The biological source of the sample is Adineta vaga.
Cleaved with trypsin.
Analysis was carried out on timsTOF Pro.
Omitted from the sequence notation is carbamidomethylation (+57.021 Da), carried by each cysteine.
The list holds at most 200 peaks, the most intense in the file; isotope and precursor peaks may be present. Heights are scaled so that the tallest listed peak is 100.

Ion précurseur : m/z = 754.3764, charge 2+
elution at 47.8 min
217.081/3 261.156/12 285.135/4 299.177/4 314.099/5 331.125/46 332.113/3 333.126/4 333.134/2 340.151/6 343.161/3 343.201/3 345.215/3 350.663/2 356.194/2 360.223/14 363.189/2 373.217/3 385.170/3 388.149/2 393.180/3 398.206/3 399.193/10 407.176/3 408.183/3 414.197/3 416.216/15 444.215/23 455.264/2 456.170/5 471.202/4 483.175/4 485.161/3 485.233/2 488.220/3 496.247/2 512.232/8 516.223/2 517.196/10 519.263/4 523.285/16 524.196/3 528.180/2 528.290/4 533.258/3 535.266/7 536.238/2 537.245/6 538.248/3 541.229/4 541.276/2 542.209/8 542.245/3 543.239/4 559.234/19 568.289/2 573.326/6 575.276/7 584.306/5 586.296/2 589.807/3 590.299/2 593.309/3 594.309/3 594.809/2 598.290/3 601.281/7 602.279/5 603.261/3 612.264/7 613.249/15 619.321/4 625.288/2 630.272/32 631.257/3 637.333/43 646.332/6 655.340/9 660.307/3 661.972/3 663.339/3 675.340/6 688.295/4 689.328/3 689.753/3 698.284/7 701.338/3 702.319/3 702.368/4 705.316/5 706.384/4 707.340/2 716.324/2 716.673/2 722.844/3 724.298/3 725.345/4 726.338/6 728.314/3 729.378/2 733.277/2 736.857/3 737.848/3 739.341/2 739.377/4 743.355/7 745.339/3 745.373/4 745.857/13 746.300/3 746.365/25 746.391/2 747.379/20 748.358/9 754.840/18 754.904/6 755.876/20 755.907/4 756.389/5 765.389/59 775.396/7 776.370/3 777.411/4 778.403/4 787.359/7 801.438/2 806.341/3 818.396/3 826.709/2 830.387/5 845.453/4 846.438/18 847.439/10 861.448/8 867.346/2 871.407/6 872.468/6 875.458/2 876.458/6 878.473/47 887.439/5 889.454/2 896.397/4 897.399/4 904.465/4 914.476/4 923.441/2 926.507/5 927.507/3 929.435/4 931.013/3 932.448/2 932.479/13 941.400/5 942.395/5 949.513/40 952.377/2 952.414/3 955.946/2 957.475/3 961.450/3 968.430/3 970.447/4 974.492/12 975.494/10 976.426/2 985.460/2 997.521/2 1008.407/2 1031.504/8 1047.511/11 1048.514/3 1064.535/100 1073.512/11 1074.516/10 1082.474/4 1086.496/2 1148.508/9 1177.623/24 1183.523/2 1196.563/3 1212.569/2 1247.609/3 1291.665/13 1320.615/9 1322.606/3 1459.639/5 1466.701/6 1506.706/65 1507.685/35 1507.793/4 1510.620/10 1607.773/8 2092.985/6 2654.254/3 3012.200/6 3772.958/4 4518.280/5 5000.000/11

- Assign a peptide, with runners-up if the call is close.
  * SENIDALQNYVNK (confidence 0.99)

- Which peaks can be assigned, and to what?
  261.16 (y2 +NK) | 360.22 (y3 +V) | 523.29 (y4 +Y) | 637.33 (y5 +N) | 765.39 (y6 +Q) | 878.47 (y7 +L) | 949.51 (y8 +A) | 1064.54 (y9 +D) | 1177.62 (y10 +I) | 1291.67 (y11 +N) | 646.33 (y11 2+) | 217.08 (b2 +SE) | 331.13 (b3 +N) | 444.22 (b4 +I) | 559.23 (b5 +D) | 630.27 (b6 +A) | 743.36 (b7 +L) | 871.41 (b8 +Q) | 985.46 (b9 +N) | 1148.51 (b10 +Y) | 1247.61 (b11 +V) | 343.20 (y3-NH3) | 748.36 (y6-NH3) | 861.45 (y7-NH3) | 932.48 (y8-NH3) | 1047.51 (y9-NH3) | 314.10 (b3-NH3) | 541.23 (b5-H2O) | 542.21 (b5-NH3) | 612.26 (b6-H2O) | 613.25 (b6-NH3) | 725.35 (b7-H2O) | 726.34 (b7-NH3) | 968.43 (b9-NH3) | 416.22 (a4) | 602.28 (a6) | 745.37 (parent-H2O 2+) | 745.86 (parent-NH3 2+) | 343.16 (int(NID)) | 356.19 (int(LQN)) | 414.20 (int(NIDA)) | 1048.51 (y9-NH3 13C)